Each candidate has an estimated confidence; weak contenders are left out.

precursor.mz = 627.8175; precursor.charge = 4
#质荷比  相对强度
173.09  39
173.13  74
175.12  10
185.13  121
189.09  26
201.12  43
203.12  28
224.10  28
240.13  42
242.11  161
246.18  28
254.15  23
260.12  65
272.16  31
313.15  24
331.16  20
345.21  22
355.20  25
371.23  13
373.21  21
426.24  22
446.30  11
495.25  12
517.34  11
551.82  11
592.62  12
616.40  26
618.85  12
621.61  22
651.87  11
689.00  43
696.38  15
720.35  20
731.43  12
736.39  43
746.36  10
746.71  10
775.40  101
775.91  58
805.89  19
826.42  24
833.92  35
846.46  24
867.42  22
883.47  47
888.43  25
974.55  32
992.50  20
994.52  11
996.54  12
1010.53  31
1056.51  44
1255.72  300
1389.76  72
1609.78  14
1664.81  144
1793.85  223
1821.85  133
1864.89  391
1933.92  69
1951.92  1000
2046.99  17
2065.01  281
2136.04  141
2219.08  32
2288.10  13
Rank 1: LASTALSAEDC[Carbamidomethyl]SAEKKDDVASLVK
Conf.: near certain
Next best: none found
Elemental formula: C104H178N28O41S; Theoretical neutral mass: 2507.2425 Da; Cleavages seen: 19 of 23; Protein: Dipeptidyl peptidase 3 (dpp3, A7RZW4); Observed mass: 2507.241 Da; Residues the ladder does not order: L1-A2, A13-E14, S21-L22, V23-K24
Peak assignments: [(173.09, "int TA"), (173.13, "int LS-CO"), (185.13, "b2"), (189.09, "int ST"), (201.12, "int LS"), (242.11, "int AST-H2O"), (246.18, "y2"), (254.15, "b3-H2O"), (260.12, "int AST"), (272.16, "b3"), (331.16, "int ASTA"), (345.21, "a4"), (355.20, "b4-H2O"), (371.23, "int VASL"), (373.21, "b4"), (426.24, "b5-H2O"), (446.30, "y4"), (517.34, "y5"), (551.82, "y10(2+)"), (616.40, "y6"), (651.87, "y12(2+)"), (689.00, "y19(3+)"), (731.43, "y7"), (746.36, "y21(3+)"), (775.40, "y14(2+)"), (826.42, "b9-H2O"), (846.46, "y8"), (888.43, "y16-H2O(2+)"), (974.55, "y9"), (1389.76, "y13"), (1664.81, "y15"), (1793.85, "y16"), (1864.89, "y17"), (1933.92, "y18-H2O"), (1951.92, "y18"), (2046.99, "y19-H2O"), (2065.01, "y19"), (2136.04, "y20"), (2219.08, "y21-H2O")]

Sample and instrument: The sample analysed here came from Nematostella vectensis. Peptides were generated by digestion with trypsin. MS used: Q Exactive. Fragment m/z values are singly charged equivalents where a charge could be assigned, and as recorded otherwise.